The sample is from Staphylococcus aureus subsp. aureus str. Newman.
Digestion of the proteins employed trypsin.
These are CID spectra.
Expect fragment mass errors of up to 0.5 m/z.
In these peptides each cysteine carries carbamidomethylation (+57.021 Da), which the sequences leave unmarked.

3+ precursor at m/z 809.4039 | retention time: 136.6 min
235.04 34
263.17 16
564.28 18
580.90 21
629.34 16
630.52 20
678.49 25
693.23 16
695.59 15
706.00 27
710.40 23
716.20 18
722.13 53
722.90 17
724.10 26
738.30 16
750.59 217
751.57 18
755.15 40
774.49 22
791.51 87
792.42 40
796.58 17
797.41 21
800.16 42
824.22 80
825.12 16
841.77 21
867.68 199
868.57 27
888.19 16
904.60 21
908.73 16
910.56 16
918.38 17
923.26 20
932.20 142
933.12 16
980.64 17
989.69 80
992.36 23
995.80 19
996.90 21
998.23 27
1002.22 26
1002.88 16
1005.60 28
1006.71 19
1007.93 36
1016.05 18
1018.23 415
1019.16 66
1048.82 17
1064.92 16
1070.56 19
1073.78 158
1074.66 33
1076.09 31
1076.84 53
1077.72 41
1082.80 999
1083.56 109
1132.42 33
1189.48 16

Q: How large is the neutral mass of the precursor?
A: With 1.00728 as the proton mass, (m/z − 1.00728) × 3 = 2425.190 Da.

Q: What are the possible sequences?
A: YVEGDESFPIESGIKDITDAIK (almost certain, 99%)

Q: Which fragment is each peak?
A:
- a2+, 235.04
- y11++, 580.90
- b13++, 706.00
- y20+++, 722.13
- y14++, 750.59
- y15++, 824.22
- y16++, 867.68
- y17++, 932.20
- y18++, 989.69
- y19++, 1018.23
- y10+ or y20-H2O++, 1073.78
- y20++, 1082.80

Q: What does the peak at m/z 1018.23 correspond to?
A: m/z 1018.23: y19++, the last 19 residues (GDESFPIESGIKDITDAIK), charge 2+.

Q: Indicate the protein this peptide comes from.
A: Diaminopimelate decarboxylase (lysA, A0A0H3KCP4), residues 242 to 263.

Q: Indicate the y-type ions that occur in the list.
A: y11, y14, y15, y16, y17, y18, y19 and y20.